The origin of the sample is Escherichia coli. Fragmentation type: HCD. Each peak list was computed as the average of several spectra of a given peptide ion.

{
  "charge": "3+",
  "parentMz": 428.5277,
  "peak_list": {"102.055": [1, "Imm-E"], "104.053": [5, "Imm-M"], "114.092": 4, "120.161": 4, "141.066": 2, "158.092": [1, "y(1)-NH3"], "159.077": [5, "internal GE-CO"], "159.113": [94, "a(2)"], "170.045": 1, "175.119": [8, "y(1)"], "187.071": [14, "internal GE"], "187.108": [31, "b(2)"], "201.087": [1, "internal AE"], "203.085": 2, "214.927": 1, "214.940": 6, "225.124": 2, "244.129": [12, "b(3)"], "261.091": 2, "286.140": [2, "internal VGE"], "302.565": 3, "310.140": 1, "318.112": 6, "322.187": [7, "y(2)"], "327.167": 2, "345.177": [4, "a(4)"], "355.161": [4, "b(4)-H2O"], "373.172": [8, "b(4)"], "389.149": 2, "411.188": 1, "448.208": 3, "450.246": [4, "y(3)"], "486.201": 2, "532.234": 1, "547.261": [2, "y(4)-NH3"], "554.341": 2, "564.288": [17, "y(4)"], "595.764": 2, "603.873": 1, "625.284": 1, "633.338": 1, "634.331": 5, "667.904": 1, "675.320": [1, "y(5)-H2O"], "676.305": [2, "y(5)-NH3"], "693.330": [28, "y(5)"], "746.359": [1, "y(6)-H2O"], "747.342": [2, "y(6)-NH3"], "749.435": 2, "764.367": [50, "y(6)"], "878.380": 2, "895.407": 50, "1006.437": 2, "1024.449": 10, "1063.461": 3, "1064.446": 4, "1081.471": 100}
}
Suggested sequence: SVGEM[Oxidation]AENQFR (near certain)
Chemical formula: C52H82N16O20S | Matched intensity: 57% | Backbone bonds with an ion: 9 of 10 | Source protein: DNA-directed RNA polymerase subunit beta (rpoB, P0A8V2) | Protein positions: 455-465 | Organism: Escherichia coli | Order not shown by the fragments: S1-V2